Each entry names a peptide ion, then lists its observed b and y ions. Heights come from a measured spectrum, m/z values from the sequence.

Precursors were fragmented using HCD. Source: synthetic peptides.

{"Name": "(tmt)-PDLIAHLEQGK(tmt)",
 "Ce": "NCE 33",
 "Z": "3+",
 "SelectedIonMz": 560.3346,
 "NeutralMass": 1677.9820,
 "peaks": {"281.182": [0.03, "y3^2"], "376.276": [0.07, "y1"], "402.245": [0.02, "y5^2"], "433.297": [0.41, "y2"], "438.761": [0.78, "b6^2"], "442.250": [0.13, "b2"], "470.774": [0.14, "y6^2"], "495.303": [0.18, "b7^2"], "506.293": [0.03, "y7^2"], "555.334": [0.26, "b3"], "559.824": [0.28, "b8^2"], "561.356": [1.00, "y3"], "619.377": [0.03, "y9^2"], "623.853": [0.07, "b9^2"], "652.364": [0.01, "b10^2"], "668.418": [0.16, "b4"], "690.398": [0.51, "y4"], "739.455": [0.59, "b5"], "803.482": [0.21, "y5"], "876.514": [0.07, "b6"], "940.541": [0.02, "y6"], "1011.578": [0.01, "y7"]}}

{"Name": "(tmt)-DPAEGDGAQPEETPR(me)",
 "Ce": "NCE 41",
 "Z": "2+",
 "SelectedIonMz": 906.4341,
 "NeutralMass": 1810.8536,
 "peaks": {"189.135": [0.13, "y1"], "286.187": [0.16, "y2"], "345.197": [1.00, "b1"], "387.235": [0.13, "y3"], "442.250": [0.08, "b2"], "513.287": [0.13, "b3"], "516.278": [0.09, "y4"], "642.330": [0.12, "b4"], "699.351": [0.03, "b5"], "742.373": [0.13, "y6"], "814.378": [0.14, "b6"], "870.432": [0.02, "y7"], "871.399": [0.10, "b7"], "941.469": [0.02, "y8"], "942.437": [0.12, "b8"], "998.490": [0.21, "y9"], "1070.495": [0.12, "b9"], "1113.517": [0.01, "y10"], "1170.539": [0.05, "y11"], "1299.581": [0.02, "y12"], "1370.618": [0.01, "y13"], "1467.671": [0.17, "y14"]}}

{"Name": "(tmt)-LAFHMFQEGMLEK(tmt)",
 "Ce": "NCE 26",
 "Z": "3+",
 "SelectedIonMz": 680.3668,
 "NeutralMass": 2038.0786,
 "peaks": {"343.254": [0.03, "b1"], "349.713": [0.53, "b4^2"], "376.276": [0.41, "y1"], "415.233": [0.51, "b5^2"], "488.767": [0.49, "b6^2"], "505.318": [0.60, "y2"], "532.286": [0.05, "y7^2"], "552.797": [0.72, "b7^2"], "561.360": [0.13, "b3"], "605.821": [0.08, "y8^2"], "617.318": [1.00, "b8^2"], "618.402": [0.57, "y3"], "645.829": [0.89, "b9^2"], "671.341": [0.07, "y9^2"], "698.419": [0.24, "b4"], "711.349": [0.59, "b10^2"], "739.870": [0.03, "y10^2"], "749.443": [0.23, "y4"], "767.891": [0.36, "b11^2"], "806.464": [0.71, "y5"], "829.459": [0.17, "b5"], "832.412": [0.22, "b12^2"], "935.507": [0.48, "y6"], "976.528": [0.19, "b6"], "1063.566": [0.24, "y7"], "1104.586": [0.05, "b7"], "1210.634": [0.16, "y8"], "1341.674": [0.03, "y9"]}}

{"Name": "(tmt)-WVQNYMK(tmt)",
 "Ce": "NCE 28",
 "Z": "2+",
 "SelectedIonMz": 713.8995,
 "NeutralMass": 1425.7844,
 "peaks": {"376.276": [0.43, "y1"], "416.250": [1.00, "b1"], "507.316": [0.29, "y2"], "515.318": [0.71, "b2"], "643.377": [0.29, "b3"], "670.380": [0.29, "y3"], "757.419": [0.14, "b4"], "784.422": [0.29, "y4"], "912.481": [0.43, "y5"], "920.483": [0.14, "b5"], "1011.549": [0.57, "y6"]}}

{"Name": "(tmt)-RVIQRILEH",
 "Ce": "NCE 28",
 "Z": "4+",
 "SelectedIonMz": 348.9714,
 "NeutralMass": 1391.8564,
 "peaks": {"156.077": [0.63, "y1"], "193.639": [0.09, "b1^2"], "243.174": [0.01, "b2^2"], "285.119": [0.07, "y2"], "294.866": [0.19, "b5^3"], "299.716": [0.05, "b3^2"], "332.561": [0.05, "b6^3"], "363.745": [0.14, "b4^2"], "370.255": [0.13, "b7^3"], "398.227": [0.10, "y6^2"], "413.270": [1.00, "b8^3"], "441.795": [0.06, "b5^2"], "454.769": [0.08, "y7^2"], "498.337": [0.01, "b6^2"], "504.303": [0.03, "y8^2"], "511.287": [0.03, "y4"], "554.879": [0.02, "b7^2"], "726.482": [0.02, "b4"], "795.447": [0.01, "y6"]}}